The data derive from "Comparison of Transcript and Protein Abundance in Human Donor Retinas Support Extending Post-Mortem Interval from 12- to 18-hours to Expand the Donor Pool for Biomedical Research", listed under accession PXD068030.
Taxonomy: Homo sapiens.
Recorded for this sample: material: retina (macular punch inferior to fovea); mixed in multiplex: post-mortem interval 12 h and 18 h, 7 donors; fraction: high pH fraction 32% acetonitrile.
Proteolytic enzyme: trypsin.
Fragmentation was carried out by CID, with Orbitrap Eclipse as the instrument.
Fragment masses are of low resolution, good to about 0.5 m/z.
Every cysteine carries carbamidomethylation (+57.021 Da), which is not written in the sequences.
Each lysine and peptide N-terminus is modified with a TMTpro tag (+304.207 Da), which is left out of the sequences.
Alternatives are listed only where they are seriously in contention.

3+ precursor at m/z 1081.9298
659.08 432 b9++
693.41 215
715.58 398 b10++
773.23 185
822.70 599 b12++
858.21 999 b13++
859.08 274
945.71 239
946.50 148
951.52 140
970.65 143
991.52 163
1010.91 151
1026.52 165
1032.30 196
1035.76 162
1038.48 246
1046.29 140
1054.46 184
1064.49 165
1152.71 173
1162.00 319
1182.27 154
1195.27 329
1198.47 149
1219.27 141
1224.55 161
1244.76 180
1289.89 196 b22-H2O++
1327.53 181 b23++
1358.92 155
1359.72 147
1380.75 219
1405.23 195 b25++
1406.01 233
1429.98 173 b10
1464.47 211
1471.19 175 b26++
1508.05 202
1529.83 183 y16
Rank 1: SENVQDLLLLDVAPLSLGLETAGGVMTAL
Reliability: weak, 60%